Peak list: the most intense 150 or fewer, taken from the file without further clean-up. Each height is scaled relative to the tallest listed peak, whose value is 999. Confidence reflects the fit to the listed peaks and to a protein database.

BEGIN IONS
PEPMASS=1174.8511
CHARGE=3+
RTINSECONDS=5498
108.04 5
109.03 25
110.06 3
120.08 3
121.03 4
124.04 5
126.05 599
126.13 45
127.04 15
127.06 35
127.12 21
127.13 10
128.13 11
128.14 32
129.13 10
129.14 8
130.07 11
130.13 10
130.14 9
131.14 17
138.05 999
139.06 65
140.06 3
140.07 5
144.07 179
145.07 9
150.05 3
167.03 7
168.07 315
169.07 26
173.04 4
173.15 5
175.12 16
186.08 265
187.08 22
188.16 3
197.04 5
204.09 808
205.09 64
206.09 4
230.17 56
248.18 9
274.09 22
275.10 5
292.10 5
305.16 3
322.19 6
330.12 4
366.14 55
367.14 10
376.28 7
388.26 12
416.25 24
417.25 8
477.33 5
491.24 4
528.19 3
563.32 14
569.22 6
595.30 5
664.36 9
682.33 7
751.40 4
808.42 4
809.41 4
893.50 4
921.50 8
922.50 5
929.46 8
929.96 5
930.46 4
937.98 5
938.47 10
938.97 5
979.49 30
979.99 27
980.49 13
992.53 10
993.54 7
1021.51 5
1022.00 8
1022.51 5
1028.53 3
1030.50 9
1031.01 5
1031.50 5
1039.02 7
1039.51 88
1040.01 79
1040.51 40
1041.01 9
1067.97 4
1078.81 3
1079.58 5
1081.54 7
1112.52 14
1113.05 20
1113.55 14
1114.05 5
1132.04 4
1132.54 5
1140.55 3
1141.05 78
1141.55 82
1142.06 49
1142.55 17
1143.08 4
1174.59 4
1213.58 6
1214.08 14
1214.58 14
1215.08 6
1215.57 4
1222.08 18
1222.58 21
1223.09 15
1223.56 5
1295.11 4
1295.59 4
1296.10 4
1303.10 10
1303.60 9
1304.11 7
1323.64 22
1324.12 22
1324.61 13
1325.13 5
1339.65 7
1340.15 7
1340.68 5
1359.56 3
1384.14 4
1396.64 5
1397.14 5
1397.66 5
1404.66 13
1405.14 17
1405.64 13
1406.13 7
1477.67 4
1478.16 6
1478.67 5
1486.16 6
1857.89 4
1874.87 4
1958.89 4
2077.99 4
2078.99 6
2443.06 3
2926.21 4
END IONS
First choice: (+229.16)-WFTSGLASNSSWFR plus an N-glycan near 1648 Da; its composition is open [high]
Neutral mass: 3521.531 Da
Annotation: 126.13 reporter ion, 127.12 reporter ion, 127.13 reporter ion, 128.13 reporter ion, 128.14 reporter ion, 129.13 reporter ion, 129.14 reporter ion, 130.13 reporter ion, 130.14 reporter ion, 131.14 reporter ion, 138.05 HexNAc fragment oxonium, 139.06 HexNAc fragment oxonium M+1, 144.07 HexNAc fragment oxonium, 145.07 HexNAc fragment oxonium M+1, 168.07 HexNAc-2H2O oxonium, 169.07 HexNAc-2H2O oxonium M+1, 175.12 y1, 186.08 HexNAc-H2O oxonium, 187.08 HexNAc-H2O oxonium M+1, 204.09 HexNAc oxonium, 205.09 HexNAc oxonium M+1, 206.09 HexNAc oxonium M+2, 230.17 cleaved tag, 366.14 HexHexNAc oxonium, 367.14 HexHexNAc oxonium M+1, 388.26 a1, 416.25 b1, 417.25 b1 M+1, 563.32 b2, 992.53 b7, 993.54 b7 M+1, 1039.51 Y1++, 1040.01 Y1++ M+1, 1040.51 Y1++ M+2, 1041.01 Y1++ M+3, 1112.52 Y1+Fuc++, 1141.05 Y2++, 1141.55 Y2++ M+1, 1142.06 Y2++ M+2, 1142.55 Y2++ M+3, 1214.08 Y2+Fuc++, 1214.58 Y2+Fuc++ M+1, 1215.08 Y2+Fuc++ M+2, 1222.08 Y3++, 1222.58 Y3++ M+1, 1223.09 Y3++ M+2, 1303.10 Y4++, 1303.60 Y4++ M+1, 1304.11 Y4++ M+2

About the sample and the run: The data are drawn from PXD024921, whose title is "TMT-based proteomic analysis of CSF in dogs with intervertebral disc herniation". The sample under study is from Canis lupus familiaris. CSF proteins (35 µg) reduced, alkylated, acetone-precipitated, trypsin-digested, TMT 10-plex labelled with pooled internal standard (131); nano-LC on 50 cm PepMap C18, 120 min gradient, Q Exactive Plus positive DDA Top8. The sample: material: cerebrospinal fluid; multiplexed groups: intervertebral disc herniation and healthy control, with pooled internal standard. Protein digestion was performed with trypsin. Spectra from Q Exactive Plus.